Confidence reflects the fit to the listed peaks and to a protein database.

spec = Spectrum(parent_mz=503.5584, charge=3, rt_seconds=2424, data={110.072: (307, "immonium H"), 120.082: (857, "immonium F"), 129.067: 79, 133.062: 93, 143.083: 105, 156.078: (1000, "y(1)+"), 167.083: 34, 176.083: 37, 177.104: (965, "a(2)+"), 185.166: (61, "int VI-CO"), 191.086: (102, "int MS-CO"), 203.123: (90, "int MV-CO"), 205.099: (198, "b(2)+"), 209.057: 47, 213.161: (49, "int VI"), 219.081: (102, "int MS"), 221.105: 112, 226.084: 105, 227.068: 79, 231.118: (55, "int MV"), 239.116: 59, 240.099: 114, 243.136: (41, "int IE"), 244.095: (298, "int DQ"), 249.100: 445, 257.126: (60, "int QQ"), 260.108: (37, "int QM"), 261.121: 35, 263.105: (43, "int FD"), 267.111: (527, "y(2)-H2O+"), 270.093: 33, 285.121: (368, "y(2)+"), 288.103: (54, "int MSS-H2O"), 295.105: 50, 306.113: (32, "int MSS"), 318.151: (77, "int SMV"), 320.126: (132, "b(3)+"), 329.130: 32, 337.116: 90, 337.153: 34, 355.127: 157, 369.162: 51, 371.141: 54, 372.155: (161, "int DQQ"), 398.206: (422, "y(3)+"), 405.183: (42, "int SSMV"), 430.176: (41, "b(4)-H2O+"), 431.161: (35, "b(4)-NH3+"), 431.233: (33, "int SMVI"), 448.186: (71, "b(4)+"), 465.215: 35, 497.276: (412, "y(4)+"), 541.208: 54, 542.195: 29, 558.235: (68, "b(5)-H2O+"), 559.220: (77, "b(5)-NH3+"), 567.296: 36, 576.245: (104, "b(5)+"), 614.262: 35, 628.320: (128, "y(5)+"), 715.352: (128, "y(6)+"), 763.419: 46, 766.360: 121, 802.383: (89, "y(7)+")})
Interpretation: GFDQQMSSMVIEH [99%]
PTMs: none | Chemical formula: C63H97N17O22S2 | Calculated monoisotopic mass: 1507.6435 Da | Precursor mass error: +6.5 ppm | Share of listed intensity explained: 77% | Species: Homo sapiens | Measured neutral mass: 1507.653 Da

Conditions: Sampled organism(s): Homo sapiens. Fragmentation = HCD.